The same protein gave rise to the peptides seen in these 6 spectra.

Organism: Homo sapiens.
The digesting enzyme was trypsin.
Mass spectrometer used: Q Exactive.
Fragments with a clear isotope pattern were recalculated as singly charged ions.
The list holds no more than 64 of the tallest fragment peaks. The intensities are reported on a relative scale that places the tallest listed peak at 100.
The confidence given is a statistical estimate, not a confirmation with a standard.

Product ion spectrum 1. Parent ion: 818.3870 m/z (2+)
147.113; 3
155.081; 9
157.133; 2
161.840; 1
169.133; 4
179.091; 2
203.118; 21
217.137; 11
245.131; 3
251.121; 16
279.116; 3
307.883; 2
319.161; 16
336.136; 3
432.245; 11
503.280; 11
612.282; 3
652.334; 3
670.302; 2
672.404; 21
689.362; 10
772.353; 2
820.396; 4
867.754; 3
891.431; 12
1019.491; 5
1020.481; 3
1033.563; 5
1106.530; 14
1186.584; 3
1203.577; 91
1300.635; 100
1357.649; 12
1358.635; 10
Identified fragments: y1 +K (147.113); y3 +GD (319.161); y4 +L (432.245); y5 +A (503.280); y6 +W (689.362); y7 +M (820.396); y8 +A (891.431); y9 +Q (1019.491); y10 +S (1106.530); y11 +P (1203.577); y12 +P (1300.635); y13 +G (1357.649); b2 +FM (279.116); b3 +G (336.136); a2 (251.121); internal GP (155.081); internal PPSQAM (612.282)
ID: FMGPPSQAMWALGDK (confidence 99%)

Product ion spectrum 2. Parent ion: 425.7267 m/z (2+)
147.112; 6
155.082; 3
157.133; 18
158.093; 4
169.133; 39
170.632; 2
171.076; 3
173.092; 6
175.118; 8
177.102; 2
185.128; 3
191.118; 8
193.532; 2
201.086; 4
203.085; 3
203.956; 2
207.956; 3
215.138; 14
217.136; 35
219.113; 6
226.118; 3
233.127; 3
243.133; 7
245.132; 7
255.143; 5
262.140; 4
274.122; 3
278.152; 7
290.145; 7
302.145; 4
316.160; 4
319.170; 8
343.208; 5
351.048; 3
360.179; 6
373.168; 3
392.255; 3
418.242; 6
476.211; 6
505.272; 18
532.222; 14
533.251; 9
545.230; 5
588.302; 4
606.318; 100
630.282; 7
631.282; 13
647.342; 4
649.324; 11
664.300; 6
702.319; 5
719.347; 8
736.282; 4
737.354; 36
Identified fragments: y1 +R (175.118); y3 +SG (319.170); y4 +V (418.242); y5 +S (505.272); y6 +T (606.318); y7 +M (737.354); b2 +IM (245.132); y1-NH3 (158.093); y3-NH3 (302.145); y6-H2O (588.302); y7-H2O (719.347); y7-H2O 2+ (360.179); a2 (217.136)
ID: IMTSVSGR (confidence 99%)

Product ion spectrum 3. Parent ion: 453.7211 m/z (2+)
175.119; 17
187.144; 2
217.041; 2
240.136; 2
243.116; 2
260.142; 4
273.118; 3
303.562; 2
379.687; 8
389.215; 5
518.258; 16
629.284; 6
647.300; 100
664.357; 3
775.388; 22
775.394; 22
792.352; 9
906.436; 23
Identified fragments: y1 +R (175.119); y3 +VD (389.215); y4 +E (518.258); y5 +E (647.300); y6 +K (775.394); b2 +MK (260.142); y2-NH3 (273.118); y5-H2O (629.284); y6-NH3 2+ (379.687); b2-NH3 (243.116); precursor (906.436)
ID: MKEEVDR (confidence 99%)

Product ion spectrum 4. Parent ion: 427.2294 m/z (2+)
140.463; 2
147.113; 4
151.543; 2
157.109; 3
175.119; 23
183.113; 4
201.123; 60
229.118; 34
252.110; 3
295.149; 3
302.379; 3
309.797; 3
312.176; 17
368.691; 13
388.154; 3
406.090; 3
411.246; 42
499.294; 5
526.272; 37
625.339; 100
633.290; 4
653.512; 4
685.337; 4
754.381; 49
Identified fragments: y1 +R (175.119); y2 +H (312.176); y3 +V (411.246); y4 +D (526.272); y5 +V (625.339); y6 +E (754.381); b2 +VE (229.118); y1-H2O (157.109); y2-NH3 (295.149); y6-H2O 2+ (368.691); a2 (201.123)
ID: VEVDVHR (confidence 99%)

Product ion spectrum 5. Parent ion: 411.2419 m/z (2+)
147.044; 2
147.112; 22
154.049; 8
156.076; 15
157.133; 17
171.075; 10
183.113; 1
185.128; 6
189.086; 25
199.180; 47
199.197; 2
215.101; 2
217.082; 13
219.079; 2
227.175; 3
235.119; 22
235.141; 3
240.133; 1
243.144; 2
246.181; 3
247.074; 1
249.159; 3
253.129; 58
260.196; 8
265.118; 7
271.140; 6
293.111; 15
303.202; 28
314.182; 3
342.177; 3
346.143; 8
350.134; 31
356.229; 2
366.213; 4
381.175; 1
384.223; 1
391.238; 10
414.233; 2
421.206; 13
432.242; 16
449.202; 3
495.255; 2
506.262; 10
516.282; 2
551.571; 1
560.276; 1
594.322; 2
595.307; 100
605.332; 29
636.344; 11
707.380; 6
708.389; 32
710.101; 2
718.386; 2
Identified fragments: y1 +K (147.112); y2 +V (246.181); y3 +G (303.202); y4 +E (432.242); y5 +Y (595.307); y6 +I (708.389); b2 +LI (227.175); y4-H2O (414.233); a2 (199.180); internal YE-CO (265.118); internal YE (293.111); internal YEG (350.134); internal YEGV (449.202)
ID: LIYEGVK (confidence 99%)

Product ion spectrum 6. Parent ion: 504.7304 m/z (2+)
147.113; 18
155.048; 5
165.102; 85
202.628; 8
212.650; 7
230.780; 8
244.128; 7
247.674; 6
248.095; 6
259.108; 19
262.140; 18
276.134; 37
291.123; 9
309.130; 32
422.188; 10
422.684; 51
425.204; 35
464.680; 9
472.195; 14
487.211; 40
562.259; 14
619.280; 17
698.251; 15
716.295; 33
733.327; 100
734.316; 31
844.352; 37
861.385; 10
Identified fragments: y1 +K (147.113); y2 +D (262.140); y3 +Y (425.204); y4 +H (562.259); y5 +G (619.280); y6 +N (733.327); y7 +Q (861.385); b2 +FQ (276.134); y2-H2O (244.128); y6-NH3 (716.295); y7-H2O 2+ (422.188); y7-NH3 2+ (422.684); b2-NH3 (259.108); internal NGH (309.130); internal NGHY (472.195)
ID: FQNGHYDK (confidence 99%)

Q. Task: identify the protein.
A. Acetyl-CoA carboxylase 1 (ACACA, Q13085).